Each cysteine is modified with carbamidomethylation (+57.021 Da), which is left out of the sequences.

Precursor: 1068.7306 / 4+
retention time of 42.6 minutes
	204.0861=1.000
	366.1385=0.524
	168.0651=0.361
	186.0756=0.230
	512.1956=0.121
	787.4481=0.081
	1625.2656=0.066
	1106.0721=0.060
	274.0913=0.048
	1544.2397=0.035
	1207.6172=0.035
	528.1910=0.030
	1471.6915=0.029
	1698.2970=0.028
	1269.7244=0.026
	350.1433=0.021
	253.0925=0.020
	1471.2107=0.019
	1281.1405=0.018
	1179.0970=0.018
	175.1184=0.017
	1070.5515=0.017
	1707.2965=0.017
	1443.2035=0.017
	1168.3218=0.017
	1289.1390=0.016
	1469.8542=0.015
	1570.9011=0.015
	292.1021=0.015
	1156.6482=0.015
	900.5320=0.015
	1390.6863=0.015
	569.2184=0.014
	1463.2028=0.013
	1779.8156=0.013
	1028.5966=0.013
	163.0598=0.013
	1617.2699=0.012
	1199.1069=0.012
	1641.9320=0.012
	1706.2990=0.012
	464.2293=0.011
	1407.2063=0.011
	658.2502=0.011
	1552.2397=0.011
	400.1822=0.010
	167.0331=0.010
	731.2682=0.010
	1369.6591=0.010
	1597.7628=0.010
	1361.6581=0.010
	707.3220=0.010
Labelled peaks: {"HexNAc-2H2O": 168.07, "y1": 175.12, "HexNAc-H2O": 186.08, "HexNAc": 204.09, "b2": 253.09, "NeuAc-H2O": 274.09, "NeuAc": 292.10, "HexHexNAc": 366.14, "y4": 464.23, "HexHexNAcFuc": 512.20, "Hex2HexNAc": 528.19, "y7": 787.45, "y8": 900.53, "y9": 1028.60, "Y1 2+": 1106.07, "y10": 1156.65, "Y1+Fuc 2+": 1179.10, "Y2 2+": 1207.62, "y11": 1269.72, "Y4 2+": 1369.66, "y13": 1469.85, "y14": 1570.90, "y15": 1641.93}
Possible identities:
  DHN[Glycan:HexNAc5Hex5Fuc1NeuAc1]ATSILQQLPLLSAMR with an M+1 precursor 90%
Mods: an N-glycan of composition HexNAc5Hex5Fuc1NeuAc1 on N3
Monoisotopic mass: 4269.8715 Da
Bond coverage: 11 of 17
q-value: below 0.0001
Precursor neutral mass: 4270.893 Da (M+1 peak)
Order not shown by the fragments: D1-H2, S6-I7, P12-L14, S15-M17

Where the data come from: Peptides were generated by digestion with trypsin. For these spectra the fragmentation method was HCD.